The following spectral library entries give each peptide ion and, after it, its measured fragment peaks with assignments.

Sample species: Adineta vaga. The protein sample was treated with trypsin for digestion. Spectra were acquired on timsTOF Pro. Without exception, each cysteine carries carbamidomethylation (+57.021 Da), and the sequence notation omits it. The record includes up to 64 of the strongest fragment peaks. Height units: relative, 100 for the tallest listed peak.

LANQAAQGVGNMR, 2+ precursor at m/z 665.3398
199.074	9	?
243.109	31	?
243.134	12	?
268.176	8	?
276.101	10	?
299.140	9	?
316.198	14	?
323.142	10	?
341.106	11	?
373.186	8	?
377.151	8	?
385.185	12	internal-ANQA
395.166	8	?
420.207	9	y3
427.234	8	b4
432.231	8	?
453.247	11	?
467.230	12	?
477.222	52	y4
486.307	16	?
498.243	8	?
499.268	10	?
500.246	9	?
516.253	10	y10 2+
529.198	12	?
555.237	10	?
569.304	10	b6
574.302	12	?
580.750	10	?
600.784	14	?
602.326	8	?
604.240	10	?
604.263	11	?
606.280	11	?
606.804	15	?
626.338	8	?
633.314	87	y6
647.815	8	?
648.327	11	?
648.728	10	?
658.832	13	?
667.347	20	?
680.320	13	?
729.440	11	?
761.375	16	y7
762.378	45	?
778.372	16	?
811.349	8	?
829.332	10	?
832.409	100	y8
834.413	27	?
903.442	49	y9
926.387	17	?
929.501	21	?
929.541	10	?
947.387	11	?
964.399	34	?
1031.511	14	y10
1032.501	16	?
1311.636	28	?
1313.650	34	?
1328.572	20	?
1328.727	71	?
1331.541	15	?
Estimated probability: 0.99

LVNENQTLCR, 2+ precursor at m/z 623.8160
268.121	1	?
304.161	1	?
327.203	3	b3
335.152	3	y2
434.134	1	?
448.233	4	y3
508.738	1	y8-H2O 2+
514.271	3	?
531.292	4	?
549.283	10	y4
551.277	2	?
555.268	1	?
570.288	2	b5
599.288	1	?
614.307	1	?
614.754	2	?
614.806	2	p-H2O 2+
615.269	2	?
615.298	3	p-NH3 2+
644.373	2	?
666.287	1	?
675.372	1	?
677.344	6	y5
690.430	2	?
700.336	2	?
758.342	1	?
759.398	3	?
761.469	2	?
773.361	2	?
784.406	1	?
791.384	14	y6
801.424	5	?
846.347	1	?
873.437	4	?
884.404	1	?
887.421	1	?
889.527	2	?
899.437	3	?
902.401	2	?
910.414	1	?
914.392	1	?
920.424	9	y7
930.403	3	?
960.483	1	?
985.475	3	?
1016.463	3	y8-H2O
1017.442	6	y8-NH3
1033.462	2	?
1034.467	28	y8
1045.437	2	?
1071.507	2	?
1099.493	1	?
1116.521	2	y9-NH3
1133.536	2	y9
1144.500	2	?
1150.492	1	?
1158.528	1	?
1229.448	2	?
1245.511	3	?
1245.619	100	?
2846.335	2	?
3928.593	1	?
4987.013	1	?
5000.000	8	?
Estimated probability: 0.99